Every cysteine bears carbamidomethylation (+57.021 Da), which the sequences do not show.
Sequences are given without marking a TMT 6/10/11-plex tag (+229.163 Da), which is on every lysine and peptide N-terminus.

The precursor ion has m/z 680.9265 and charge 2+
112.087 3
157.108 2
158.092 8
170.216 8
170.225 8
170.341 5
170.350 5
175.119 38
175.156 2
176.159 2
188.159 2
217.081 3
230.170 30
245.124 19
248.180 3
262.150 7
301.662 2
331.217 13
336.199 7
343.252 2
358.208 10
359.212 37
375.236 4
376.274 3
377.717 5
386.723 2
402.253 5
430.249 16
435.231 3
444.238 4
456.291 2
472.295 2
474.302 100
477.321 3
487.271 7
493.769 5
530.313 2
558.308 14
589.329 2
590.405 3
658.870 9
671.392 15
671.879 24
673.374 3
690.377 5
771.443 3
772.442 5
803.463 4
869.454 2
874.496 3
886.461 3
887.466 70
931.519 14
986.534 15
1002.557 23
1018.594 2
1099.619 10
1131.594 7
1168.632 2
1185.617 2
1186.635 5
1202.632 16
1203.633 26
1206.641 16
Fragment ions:
ion	m/z
y1	376.274
y2	477.321
y3	590.405
y7	1018.594
b1	343.252
b2	472.295
b5	771.443
whole tag	230.170
Proposed peptide: LEEAVITK [likely, 75%] or LESNKRR [unlikely, 10%]
More than one peptide fits the precursor and some of the fragments.
Observed mass: 1359.838 Da
Apparently also in the isolation window: EAGALTDVLSR, 2+, precursor 680.89. Ions: y1 175.119, y2 262.150, y3 375.236, b2 430.249, y4 474.302, b3 487.271, b4 558.308, y5 589.329, b5 671.392, y6 690.377, b6 772.442, y7 803.463, y8 874.496, b7 887.466, y9 931.519, b8 986.534, y10 1002.557, b9 1099.619

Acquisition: Species sampled: Oceanidesulfovibrio marinus. Conditions of this sample: run type: fraction series; strain: CS1; material: cells. The sample was digested using trypsin. The measurements used Q Exactive Plus as the mass spectrometer and HCD for fragmentation.